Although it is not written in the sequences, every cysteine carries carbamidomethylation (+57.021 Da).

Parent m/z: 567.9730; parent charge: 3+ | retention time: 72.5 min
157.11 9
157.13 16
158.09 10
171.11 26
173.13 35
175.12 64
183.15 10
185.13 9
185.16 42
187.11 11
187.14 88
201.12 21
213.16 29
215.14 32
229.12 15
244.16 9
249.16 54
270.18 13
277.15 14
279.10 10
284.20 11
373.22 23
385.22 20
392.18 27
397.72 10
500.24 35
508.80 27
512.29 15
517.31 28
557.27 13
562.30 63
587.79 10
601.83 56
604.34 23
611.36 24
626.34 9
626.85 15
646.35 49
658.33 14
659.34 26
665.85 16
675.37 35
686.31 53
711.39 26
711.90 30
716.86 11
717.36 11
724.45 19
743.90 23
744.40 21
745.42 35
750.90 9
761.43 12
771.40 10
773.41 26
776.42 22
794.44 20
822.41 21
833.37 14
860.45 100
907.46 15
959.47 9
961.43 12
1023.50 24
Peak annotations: 175.12 y1 +R, 373.22 y3 +PT, 508.80 y8++, 601.83 y10++ +GE, 659.34 y11++ +D, 716.86 y12++ +D, 773.41 y13++ +I, 385.22 b3 +RID, 500.24 b4 +D, 557.27 b5 +G, 686.31 b6 +E, 833.37 b7 +F, 961.43 b8 +Q, 157.11 y1-H2O, 158.09 y1-NH3, 512.29 y4-NH3, 611.36 y5-NH3, 724.45 y6-NH3, 562.30 precursor-NH3+++, 717.36 y12++ M+1
What it could be:
- RIDDGEFQLVRPTR [99%]
Mods: none; Molecular formula: C73H120N24O23; Intensity explained: 33%; From protein: AAA+ ATPase domain-containing protein (SPOA0124, Q5LLA2); Position in protein: 887-900
Likely also present: LYDVEGTIAR, charge 2, m/z 568.80; its peaks: 277.15 b2, 392.18 b3, 517.31 y5, 646.35 y6, 745.42 y7, 860.45 y8, 1023.50 y9

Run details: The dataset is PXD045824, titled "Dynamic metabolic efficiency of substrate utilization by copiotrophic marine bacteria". Species in the dataset: Alteromonas macleodii and Ruegeria pomeroyi DSS-3. The sample: strain: DSS-3; material: cells; medium: acetate. The proteins had been digested by trypsin. Instrument = Orbitrap Fusion.